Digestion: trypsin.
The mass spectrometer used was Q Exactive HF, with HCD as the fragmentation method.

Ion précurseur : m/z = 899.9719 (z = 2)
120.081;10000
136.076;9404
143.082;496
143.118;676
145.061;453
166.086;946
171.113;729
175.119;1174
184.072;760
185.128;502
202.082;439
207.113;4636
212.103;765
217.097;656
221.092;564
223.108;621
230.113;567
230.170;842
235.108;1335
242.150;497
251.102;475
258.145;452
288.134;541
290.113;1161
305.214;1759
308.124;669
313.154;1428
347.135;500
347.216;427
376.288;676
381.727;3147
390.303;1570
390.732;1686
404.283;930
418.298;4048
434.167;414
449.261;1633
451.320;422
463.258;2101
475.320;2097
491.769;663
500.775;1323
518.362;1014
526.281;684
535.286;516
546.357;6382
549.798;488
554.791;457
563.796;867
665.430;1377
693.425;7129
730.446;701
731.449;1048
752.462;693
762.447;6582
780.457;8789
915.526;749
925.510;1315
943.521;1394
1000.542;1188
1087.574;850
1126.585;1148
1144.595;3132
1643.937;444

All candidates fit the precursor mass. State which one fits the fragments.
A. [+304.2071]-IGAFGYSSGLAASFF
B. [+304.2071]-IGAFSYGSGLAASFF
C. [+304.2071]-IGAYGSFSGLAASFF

Candidate B.

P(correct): 99%
Ions assigned:
imm F	120.081
imm Y	136.076
b5	780.457
b4	693.425
b5-H2O	762.447
b3	546.357
int(FS-CO)	207.113
b1	418.298
b9	1144.595
b2	475.320
tag ion	305.214
a1	390.303
y2	313.154
b6	943.521
a4	665.430
int(FS)	235.108
b6-H2O	925.510
b7	1000.542
int(SYG-H2O)	290.113
b9-H2O	1126.585
a3	518.362
y1	166.086
b8	1087.574
int(AAS-H2O)	212.103
int(GSG-H2O)	184.072
a6	915.526
int(GL)	171.113
a5	752.462
int(GL-CO)	143.118
int(SYG)	308.124
int(FS-H2O)	217.097
int(SY-CO)	223.108
int(AAS)	230.113
int(YG)	221.092
int(LA)	185.128
int(GLA)	242.150
int(AA)	143.082
int(SY)	251.102
int(GS)	145.061
int(SGL)	258.145
int(GSG)	202.082